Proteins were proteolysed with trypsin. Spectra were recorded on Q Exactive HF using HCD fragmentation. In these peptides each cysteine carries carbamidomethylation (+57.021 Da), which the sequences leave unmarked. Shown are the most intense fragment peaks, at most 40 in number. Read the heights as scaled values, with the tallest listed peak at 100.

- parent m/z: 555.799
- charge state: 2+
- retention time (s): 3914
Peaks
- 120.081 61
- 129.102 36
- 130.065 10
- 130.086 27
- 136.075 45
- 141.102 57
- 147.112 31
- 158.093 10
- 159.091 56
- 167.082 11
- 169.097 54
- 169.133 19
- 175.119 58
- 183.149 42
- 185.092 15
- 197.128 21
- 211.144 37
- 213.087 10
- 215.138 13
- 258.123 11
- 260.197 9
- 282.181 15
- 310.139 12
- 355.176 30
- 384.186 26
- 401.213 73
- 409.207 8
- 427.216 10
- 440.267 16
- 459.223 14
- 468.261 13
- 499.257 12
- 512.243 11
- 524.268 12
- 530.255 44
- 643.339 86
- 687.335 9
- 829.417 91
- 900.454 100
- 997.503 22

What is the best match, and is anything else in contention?
LPAWLEPER [99%]

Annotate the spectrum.
141.102 is int(PA-CO), 158.093 is y1-NH3+, 159.091 is immonium W, 169.097 is int(PA), 175.119 is y1+, 183.149 is a2+, 211.144 is b2+, 258.123 is int(AW), 282.181 is b3+, 355.176 is int(PAW), 384.186 is y3-NH3+, 401.213 is y3+, 440.267 is a4+, 468.261 is b4+, 499.257 is y8++, 512.243 is y4-H2O+, 530.255 is y4+, 643.339 is y5+, 829.417 is y6+, 900.454 is y7+, 997.503 is y8+

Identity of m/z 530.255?
The annotation at m/z 530.255 is y4+, which stands for the last 4 residues (EPER), charge 1+.

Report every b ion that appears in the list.
b2, b3 and b4.

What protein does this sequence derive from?
Protein Mis18-beta (Oip5, A2AQ14), residues 60 to 68.